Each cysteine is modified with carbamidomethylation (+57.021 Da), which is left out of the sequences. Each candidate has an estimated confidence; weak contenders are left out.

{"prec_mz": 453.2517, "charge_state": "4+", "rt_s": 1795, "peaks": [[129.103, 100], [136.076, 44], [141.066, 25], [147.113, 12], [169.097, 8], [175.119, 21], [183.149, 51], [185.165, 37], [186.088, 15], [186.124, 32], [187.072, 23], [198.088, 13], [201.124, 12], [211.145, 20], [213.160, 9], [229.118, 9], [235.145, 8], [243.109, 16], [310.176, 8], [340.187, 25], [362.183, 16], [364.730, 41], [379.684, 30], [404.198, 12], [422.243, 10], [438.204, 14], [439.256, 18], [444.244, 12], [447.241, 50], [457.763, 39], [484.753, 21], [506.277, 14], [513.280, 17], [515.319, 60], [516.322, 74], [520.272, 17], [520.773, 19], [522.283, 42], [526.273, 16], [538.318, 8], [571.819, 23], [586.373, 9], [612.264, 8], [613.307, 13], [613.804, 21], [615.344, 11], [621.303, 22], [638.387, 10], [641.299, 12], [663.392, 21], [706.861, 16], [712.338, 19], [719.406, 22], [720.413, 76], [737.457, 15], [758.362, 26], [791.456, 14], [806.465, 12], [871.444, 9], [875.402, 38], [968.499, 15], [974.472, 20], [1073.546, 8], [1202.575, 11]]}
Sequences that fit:
* VLGKPIEVVYADHQNK [confident, 99%]
PTMs: none; Monoisotopic mass: 1808.9785 Da; Precursor mass error: -0.4 ppm; Cleavages seen: 10 of 15; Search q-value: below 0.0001; Neutral mass: 1808.978 Da; Residues the ladder does not order: V1-L2, G3-K4, P5-I6, H13-N15
Assignments:
| m/z | ion |
|---|---|
| 129.103 | y1-H2O+ |
| 136.076 | Y immonium |
| 147.113 | y1+ |
| 185.165 | a2+ |
| 213.160 | b2+ |
| 438.204 | y7++ |
| 526.273 | y4+ |
| 641.299 | y5+ |
| 706.861 | y12++ |
| 712.338 | y6+ |
| 737.457 | b7+ |
| 875.402 | y7+ |
| 974.472 | y8+ |
| 1073.546 | y9+ |
| 1202.575 | y10+ |

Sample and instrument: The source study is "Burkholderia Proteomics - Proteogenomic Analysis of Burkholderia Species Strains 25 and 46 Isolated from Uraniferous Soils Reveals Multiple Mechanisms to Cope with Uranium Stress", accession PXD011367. In terms of species, the sample is from Burkholderia sp. H5.7(2011). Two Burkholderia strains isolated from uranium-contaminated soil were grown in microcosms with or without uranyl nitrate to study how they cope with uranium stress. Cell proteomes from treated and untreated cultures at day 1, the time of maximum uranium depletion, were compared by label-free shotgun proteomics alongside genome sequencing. Experimental condition: strain: SRS-46; genome: SAMN08567954; material: cells; treatment: untreated (no uranium); dose: 0 µM uranium; time: 1 day; medium: 4 M medium with 0.04% yeast extract. Digestion: trypsin. Instrument = Q Exactive.